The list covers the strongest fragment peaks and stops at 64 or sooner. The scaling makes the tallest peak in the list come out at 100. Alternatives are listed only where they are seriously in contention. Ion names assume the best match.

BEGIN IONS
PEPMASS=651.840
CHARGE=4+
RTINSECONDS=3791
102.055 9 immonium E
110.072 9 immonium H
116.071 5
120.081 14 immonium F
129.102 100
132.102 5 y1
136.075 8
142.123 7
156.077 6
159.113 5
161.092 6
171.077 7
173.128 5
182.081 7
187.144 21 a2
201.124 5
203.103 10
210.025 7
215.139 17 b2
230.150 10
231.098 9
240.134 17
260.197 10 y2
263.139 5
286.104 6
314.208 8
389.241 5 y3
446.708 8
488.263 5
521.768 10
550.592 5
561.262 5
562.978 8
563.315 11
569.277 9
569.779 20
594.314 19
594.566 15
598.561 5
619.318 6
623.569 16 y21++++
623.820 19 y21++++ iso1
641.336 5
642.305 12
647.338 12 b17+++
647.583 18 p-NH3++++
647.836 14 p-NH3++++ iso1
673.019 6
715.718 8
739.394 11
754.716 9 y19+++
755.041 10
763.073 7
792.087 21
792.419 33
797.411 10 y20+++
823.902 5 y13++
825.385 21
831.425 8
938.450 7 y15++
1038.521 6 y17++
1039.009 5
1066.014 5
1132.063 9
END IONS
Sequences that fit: {"ITKSVTVTQKVEEHEETFEEKL": "high"}
Chemical formula: C114H186N28O41
Monoisotopic mass: 2603.3330 Da
Bond coverage: 10 of 21
Source protein: Neurofilament medium polypeptide (NEFM, P07197)
Organism: Homo sapiens
Neutral mass: 2603.331 Da
Residues the ladder does not order: S4-V5, T6-V7, T8-Q9, K10-T17, F18-E19

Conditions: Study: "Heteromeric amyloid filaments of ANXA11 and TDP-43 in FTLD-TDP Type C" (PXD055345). The sample was obtained from Homo sapiens. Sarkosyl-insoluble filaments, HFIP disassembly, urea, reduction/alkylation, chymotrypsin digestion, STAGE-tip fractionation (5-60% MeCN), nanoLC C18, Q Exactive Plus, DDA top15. Enzyme used for proteolysis: chymotrypsin. Instrument used: Q Exactive Plus. Fragmentation used: HCD.